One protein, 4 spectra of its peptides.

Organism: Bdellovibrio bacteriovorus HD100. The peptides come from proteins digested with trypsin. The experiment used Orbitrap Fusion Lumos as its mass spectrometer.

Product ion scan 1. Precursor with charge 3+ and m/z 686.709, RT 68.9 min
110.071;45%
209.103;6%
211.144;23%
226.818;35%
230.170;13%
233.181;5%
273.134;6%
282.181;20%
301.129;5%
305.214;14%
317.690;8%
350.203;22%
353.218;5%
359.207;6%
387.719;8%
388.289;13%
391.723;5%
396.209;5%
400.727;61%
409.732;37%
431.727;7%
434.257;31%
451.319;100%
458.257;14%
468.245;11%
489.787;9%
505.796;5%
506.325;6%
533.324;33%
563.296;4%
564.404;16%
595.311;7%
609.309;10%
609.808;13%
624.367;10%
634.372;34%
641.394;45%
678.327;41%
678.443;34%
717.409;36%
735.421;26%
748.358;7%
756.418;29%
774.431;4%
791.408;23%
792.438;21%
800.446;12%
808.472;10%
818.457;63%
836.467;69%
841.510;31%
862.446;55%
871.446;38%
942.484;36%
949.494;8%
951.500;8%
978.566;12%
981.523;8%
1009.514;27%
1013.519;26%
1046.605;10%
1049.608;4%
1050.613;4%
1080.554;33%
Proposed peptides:
#1 (+304.21)-EEDLAFAHYNLK(+304.21): secure, 99%
Ions assigned: 110.071 [imm H]; 305.214 [intact tag]; 434.257 [b(1)]; 451.319 [y(1)]; 489.787 [y(5)++]; 563.296 [b(2)]; 564.404 [y(2)]; 609.309 [b(8)++]; 609.808 [b(8)++ 13C]; 678.327 [b(3)]; 678.443 [y(3)]; 791.408 [b(4)]; 841.510 [y(4)]; 862.446 [b(5)]; 978.566 [y(5)]; 981.523 [a(6)]; 1009.514 [b(6)]; 1049.608 [y(6)]; 1050.613 [y(6) 13C]; 1080.554 [b(7)]

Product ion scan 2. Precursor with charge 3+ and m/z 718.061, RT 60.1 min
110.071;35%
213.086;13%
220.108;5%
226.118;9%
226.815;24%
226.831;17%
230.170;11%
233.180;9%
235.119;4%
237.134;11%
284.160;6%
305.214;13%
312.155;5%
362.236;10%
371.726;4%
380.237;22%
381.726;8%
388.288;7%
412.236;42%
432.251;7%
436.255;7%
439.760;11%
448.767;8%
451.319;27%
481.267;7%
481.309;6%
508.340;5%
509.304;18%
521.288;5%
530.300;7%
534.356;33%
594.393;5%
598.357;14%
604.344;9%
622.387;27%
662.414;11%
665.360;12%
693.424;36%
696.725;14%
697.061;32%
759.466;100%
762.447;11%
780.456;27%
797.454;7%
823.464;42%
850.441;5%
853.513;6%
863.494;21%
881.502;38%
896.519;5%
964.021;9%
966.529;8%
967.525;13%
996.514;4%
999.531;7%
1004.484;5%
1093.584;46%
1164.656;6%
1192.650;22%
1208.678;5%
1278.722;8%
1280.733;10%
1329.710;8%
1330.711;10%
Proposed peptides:
#1 (+304.21)-GFLASTPDVHPQM(+15.99)K(+304.21): secure, 99%
Ions assigned: 110.071 [imm H]; 213.086 [internal PD]; 226.118 [internal PQ]; 235.119 [internal HP]; 237.134 [internal VH]; 305.214 [intact tag]; 312.155 [internal PDV]; 362.236 [b(1)]; 380.237 [y(4)-CH4SO++]; 412.236 [y(4)++]; 451.319 [y(1)]; 481.309 [a(2)]; 509.304 [b(2)]; 530.300 [y(6)++]; 534.356 [y(2)-CH4SO]; 594.393 [a(3)]; 598.357 [y(2)]; 622.387 [b(3)]; 662.414 [y(3)-CH4SO]; 665.360 [b(10)++]; 693.424 [b(4)]; 696.725 [parent-CH4SO+++]; 697.061 [parent-CH4SO+++ 13C]; 759.466 [y(4)-CH4SO]; 762.447 [b(5)-H2O]; 780.456 [b(5)]; 823.464 [y(4)]; 853.513 [a(6)]; 863.494 [b(6)-H2O]; 881.502 [b(6)]; 1093.584 [b(8)]; 1164.656 [a(9)]; 1192.650 [b(9)]; 1329.710 [b(10)]; 1330.711 [b(10) 13C]

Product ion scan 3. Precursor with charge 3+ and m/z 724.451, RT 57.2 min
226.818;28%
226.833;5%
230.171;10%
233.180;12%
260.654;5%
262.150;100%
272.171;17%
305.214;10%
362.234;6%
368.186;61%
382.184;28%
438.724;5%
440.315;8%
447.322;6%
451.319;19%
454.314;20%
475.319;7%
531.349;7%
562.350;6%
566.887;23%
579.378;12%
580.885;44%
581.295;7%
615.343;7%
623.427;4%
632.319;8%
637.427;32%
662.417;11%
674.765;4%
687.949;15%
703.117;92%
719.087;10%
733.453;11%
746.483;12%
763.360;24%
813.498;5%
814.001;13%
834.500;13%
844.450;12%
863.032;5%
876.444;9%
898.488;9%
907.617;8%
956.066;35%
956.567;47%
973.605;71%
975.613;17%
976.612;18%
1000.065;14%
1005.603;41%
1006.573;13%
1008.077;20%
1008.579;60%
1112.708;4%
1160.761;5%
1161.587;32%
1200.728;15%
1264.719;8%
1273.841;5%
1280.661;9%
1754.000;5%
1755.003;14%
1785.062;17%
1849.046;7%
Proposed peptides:
#1 (+304.21)-GIK(+304.21)PGVITAM(+15.99)QK(+304.21): secure, 99%
Ions assigned: 305.214 [intact tag]; 362.234 [b(1)]; 447.322 [a(2)]; 451.319 [y(1)]; 454.314 [b(3)++]; 475.319 [b(2)]; 531.349 [b(5)++]; 562.350 [y(2)-NH3]; 579.378 [y(2)]; 580.885 [b(6)++]; 637.427 [b(7)++]; 662.417 [y(3)-CH4SO]; 687.949 [b(8)++]; 703.117 [parent-CH4SO+++]; 733.453 [y(4)-CH4SO]; 834.500 [y(5)-CH4SO]; 898.488 [y(5)]; 907.617 [b(3)]; 1160.761 [b(6)]; 1200.728 [y(9)-CH4SO]; 1264.719 [y(9)]; 1273.841 [b(7)]

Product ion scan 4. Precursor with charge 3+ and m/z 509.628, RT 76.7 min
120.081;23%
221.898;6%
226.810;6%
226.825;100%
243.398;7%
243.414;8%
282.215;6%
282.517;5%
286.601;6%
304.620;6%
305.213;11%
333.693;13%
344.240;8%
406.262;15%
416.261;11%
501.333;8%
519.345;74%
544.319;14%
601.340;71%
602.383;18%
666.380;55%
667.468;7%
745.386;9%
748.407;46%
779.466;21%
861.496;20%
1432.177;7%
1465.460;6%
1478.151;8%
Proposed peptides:
#1 (+304.21)-TLM(+15.99)IFGQGALR: secure, 99%
Ions assigned: 120.081 [imm F]; 305.213 [intact tag]; 406.262 [b(1)]; 416.261 [y(4)]; 501.333 [b(2)-H2O]; 519.345 [b(2)]; 544.319 [y(5)]; 601.340 [y(6)]; 602.383 [b(3)-CH4SO]; 666.380 [b(3)]; 748.407 [y(7)]; 779.466 [b(4)]; 861.496 [y(8)]

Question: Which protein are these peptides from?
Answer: Acyl-coenzyme A dehydrogenase (Bd2174, Q6ML47).

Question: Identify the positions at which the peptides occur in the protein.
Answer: GIKPGVITAMQK (450-461), TLMIFGQGALR (514-524), GFLASTPDVHPQMK (570-583), EEDLAFAHYNLK (645-656).

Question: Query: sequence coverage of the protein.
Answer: Sequence coverage is 6% (49 of 816 residues).